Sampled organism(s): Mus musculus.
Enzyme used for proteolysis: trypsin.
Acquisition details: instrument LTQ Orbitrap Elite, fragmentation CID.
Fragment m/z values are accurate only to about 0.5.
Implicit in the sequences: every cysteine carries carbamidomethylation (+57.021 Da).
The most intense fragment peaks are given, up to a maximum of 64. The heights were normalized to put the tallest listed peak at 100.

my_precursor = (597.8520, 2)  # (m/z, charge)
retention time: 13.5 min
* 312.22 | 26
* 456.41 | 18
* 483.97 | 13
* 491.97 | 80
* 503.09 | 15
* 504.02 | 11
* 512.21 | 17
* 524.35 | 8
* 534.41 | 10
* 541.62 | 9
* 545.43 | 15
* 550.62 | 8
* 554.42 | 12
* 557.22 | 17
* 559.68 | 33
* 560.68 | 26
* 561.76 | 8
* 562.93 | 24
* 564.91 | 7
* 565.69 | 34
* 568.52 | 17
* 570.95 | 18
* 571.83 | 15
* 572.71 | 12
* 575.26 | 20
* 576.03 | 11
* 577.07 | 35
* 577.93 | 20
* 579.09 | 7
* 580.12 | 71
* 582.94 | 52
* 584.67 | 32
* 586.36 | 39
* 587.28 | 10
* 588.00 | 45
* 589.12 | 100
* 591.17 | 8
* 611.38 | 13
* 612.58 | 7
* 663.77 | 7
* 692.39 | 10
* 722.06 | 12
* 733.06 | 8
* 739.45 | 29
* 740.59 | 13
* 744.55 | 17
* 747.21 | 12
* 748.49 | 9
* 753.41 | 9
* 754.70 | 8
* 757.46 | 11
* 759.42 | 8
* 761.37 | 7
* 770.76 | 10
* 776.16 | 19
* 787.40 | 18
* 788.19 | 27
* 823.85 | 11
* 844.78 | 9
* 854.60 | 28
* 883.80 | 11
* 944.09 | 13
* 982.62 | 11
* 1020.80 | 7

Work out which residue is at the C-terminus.
R, arginine.

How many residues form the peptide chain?
Residues: 10.

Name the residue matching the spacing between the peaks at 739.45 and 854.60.
It works out to 115.15, which fits aspartate (D) (residue mass 115.03).

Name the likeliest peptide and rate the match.
LVKDKVAEHR
Confidence: 99%
Other contenders: none

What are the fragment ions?
* 312.22 = y2
* 456.41 = b4
* 491.97 = y8^2
* 512.21 = y4
* 541.62 = y9^2
* 584.67 = b5
* 589.12 = p-H2O^2
* 611.38 = y5
* 739.45 = y6
* 740.59 = y6 M+1
* 754.70 = b7
* 854.60 = y7
* 982.62 = y8
* 1020.80 = b9

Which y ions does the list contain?
y2, y4, y5, y6, y7, y8 and y9.